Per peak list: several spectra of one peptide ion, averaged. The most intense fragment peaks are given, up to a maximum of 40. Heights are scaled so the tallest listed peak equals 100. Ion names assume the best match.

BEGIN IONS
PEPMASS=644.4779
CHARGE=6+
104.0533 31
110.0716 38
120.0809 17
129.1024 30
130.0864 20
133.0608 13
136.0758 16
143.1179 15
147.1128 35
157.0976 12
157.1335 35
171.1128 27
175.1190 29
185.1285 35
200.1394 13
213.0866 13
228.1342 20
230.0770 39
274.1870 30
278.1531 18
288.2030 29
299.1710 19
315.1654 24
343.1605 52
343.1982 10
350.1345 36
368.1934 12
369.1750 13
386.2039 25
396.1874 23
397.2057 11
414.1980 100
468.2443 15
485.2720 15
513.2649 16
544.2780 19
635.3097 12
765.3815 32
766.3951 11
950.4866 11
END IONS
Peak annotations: 147.1128 y1; 765.3815 y14++; 396.1874 b6++; 635.3097 b10++; 129.1024 y1-H2O; 130.0864 y1-NH3; 104.0533 imm. M; 110.0716 imm. H
Sequences that fit: {"M(ox)RDMIQN(deam)HLLQILC(cam)M(ox)IAMSPPSDLSADSIRDEK": "less likely, 15%", "M(ox)RDMIQN(deam)HLLQILC(cam)MIAM(ox)SPPSDLSADSIRDEK": "less likely, 15%", "MRDM(ox)IQN(deam)HLLQILC(cam)M(ox)IAMSPPSDLSADSIRDEK": "less likely, 15%", "MRDM(ox)IQN(deam)HLLQILC(cam)MIAM(ox)SPPSDLSADSIRDEK": "less likely, 10%", "anything else": "about even, 45%"}

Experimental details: The sample was sourced from Escherichia coli. Fragmentation was carried out by HCD.